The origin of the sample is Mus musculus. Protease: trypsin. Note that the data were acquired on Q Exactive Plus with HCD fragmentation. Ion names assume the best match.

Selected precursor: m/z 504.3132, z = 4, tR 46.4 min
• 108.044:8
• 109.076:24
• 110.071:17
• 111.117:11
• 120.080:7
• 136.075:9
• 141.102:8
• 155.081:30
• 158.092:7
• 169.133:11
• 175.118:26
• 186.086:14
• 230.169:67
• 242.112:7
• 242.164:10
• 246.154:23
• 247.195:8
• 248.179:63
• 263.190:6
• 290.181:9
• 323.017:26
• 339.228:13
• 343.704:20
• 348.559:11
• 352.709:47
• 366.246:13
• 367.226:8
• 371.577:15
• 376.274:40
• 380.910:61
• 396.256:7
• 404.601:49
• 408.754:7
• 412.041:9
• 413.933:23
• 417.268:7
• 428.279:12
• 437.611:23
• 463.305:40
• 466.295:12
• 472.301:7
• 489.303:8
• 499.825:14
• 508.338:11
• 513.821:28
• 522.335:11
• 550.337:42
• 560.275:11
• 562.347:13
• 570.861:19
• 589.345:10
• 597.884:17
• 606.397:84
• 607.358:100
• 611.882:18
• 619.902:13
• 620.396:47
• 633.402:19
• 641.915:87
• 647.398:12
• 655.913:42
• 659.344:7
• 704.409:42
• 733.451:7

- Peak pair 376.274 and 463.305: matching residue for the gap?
  Gap: 87.031 | Match: serine (S) | Residue mass: 87.032

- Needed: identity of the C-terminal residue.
  K (lysine).

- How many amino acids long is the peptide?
  Length: 15 residues.

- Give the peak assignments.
  155.081: internal PG | 230.169: whole tag | 242.112: internal PGS | 242.164: b2++ | 343.704: y5-H2O++ | 348.559: b7+++ | 352.709: y5++ | 376.274: y1 | 380.910: b8+++ | 408.754: b5-NH3++ | 413.933: b9+++ | 417.268: b5++ | 437.611: b10+++ | 463.305: y2 | 466.295: b2-NH3 | 513.821: b7-NH3++ | 522.335: b7++ | 550.337: y3 | 562.347: b8-NH3++ | 570.861: b8++ | 589.345: y4-H2O | 607.358: y4 | 611.882: b9-NH3++ | 620.396: b9++ | 647.398: b10-NH3++ | 655.913: b10++ | 704.409: y5

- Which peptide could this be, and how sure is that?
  {"(+229.16)-PRPPRPLPVAPGSSK(+229.16)": "99%"}

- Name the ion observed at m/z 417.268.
  Assignment for m/z 417.268: b5++, i.e. the first 5 residues (PRPPR), charge 2+.

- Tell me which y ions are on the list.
  y1, y2, y3, y4 and y5.